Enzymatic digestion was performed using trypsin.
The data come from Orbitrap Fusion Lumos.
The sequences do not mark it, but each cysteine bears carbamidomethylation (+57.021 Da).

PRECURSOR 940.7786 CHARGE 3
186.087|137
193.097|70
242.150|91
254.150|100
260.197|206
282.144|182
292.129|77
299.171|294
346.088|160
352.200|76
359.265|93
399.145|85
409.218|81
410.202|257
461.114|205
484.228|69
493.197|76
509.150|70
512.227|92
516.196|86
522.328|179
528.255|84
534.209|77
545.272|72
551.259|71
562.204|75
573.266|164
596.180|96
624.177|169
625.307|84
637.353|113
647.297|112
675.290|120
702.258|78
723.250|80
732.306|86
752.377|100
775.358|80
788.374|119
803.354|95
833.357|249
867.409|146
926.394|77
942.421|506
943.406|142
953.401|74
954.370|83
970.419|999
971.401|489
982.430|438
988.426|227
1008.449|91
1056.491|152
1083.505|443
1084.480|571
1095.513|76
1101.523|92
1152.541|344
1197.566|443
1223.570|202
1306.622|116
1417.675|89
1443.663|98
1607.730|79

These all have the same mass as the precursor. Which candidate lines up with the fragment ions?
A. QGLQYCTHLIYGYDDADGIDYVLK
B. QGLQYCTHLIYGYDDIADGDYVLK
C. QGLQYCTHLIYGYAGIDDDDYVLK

Choice C, QGLQYCTHLIYGYAGIDDDDYVLK.

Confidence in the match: almost certain
Annotation: y2 = 260.197, y3 = 359.265, y4 = 522.328, y5 = 637.353, y6 = 752.377, y7 = 867.409, y8 = 982.430, y9 = 1095.513, y10 = 1152.541, y11 = 1223.570, y13 = 1443.663, y20 2+ = 1197.566, b2 = 186.087, b3 = 299.171, b8 = 988.426, b9 = 1101.523, b9 2+ = 551.259, b3-NH3 = 282.144, b4-H2O = 409.218, b4-NH3 = 410.202, b5-NH3 = 573.266, b6-H2O = 732.306, b7-H2O = 833.357, b8-H2O = 970.419, b8-NH3 = 971.401, b9-H2O = 1083.505, b9-NH3 = 1084.480, b12-NH3 = 1417.675, internal-LQ = 242.150, internal-QY = 292.129, internal-DDD = 346.088, internal-THL = 352.200, internal-CTH = 399.145, internal-DDDD = 461.114, internal-DDDY = 509.150, internal-CTHL = 512.227, internal-YCTH = 562.204